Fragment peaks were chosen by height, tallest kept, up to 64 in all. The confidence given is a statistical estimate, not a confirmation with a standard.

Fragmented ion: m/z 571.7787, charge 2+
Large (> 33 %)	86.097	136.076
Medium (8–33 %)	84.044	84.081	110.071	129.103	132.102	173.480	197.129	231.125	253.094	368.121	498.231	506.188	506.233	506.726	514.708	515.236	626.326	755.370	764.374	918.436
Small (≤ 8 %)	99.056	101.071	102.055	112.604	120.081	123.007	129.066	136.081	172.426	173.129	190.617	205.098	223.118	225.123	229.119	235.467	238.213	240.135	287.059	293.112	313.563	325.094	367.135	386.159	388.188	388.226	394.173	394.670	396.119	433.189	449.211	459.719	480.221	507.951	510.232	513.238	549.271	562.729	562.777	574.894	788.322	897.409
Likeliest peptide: [Gln->pyro-Glu]-QIYEKHDNL
Certainty: 99%
Mods: cyclisation to pyroglutamate on the N-terminus
Monoisotopic mass: 1141.5404 Da
Precursor mass error: +2.2 ppm
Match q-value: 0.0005
Protein match: DNA replication licensing factor MCM3 (MCM3, P25205)
Taxon: Homo sapiens
Neutral mass: 1141.543 Da
Order not shown by the fragments: Q1-I2, H6-D7
Fragment annotation: 84.044 = a1+ | 84.081 = imm(K-NH3) | 86.097 = imm(L/I) | 101.071 = imm(Q) | 102.055 = imm(E) | 110.071 = imm(H) | 132.102 = y1+ | 136.076 = imm(Y) | 197.129 = a2+ | 225.123 = b2+ | 229.119 = y2-NH3+ | 253.094 = int(HD) | 293.112 = int(YE) | 367.135 = int(HDN) | 388.188 = b3+ | 449.211 = b7++ | 459.719 = y7++ | 480.221 = y4-H2O+ | 498.231 = y4+ | 506.233 = b8++ | 510.232 = int(EKHD) | 562.777 = p-H2O++ | 626.326 = y5+ | 755.370 = y6+ | 764.374 = b6-H2O+ | 897.409 = b7+ | 918.436 = y7+

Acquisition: Origin (species): Homo sapiens. Sample conditions: run type: fraction series; strain: SK-N-MC expressing HLA-A*02:01; material: cells; health: Ewing sarcoma; treatment: interferon gamma; dose: 100 IU/mL; time: 24 h; extract: HLA class I peptides (bb7.2 immunoprecipitation); fraction: 2. A protease was not used on the sample before the peptides were measured. Fragment spectra were generated by HCD and measured on Orbitrap Fusion.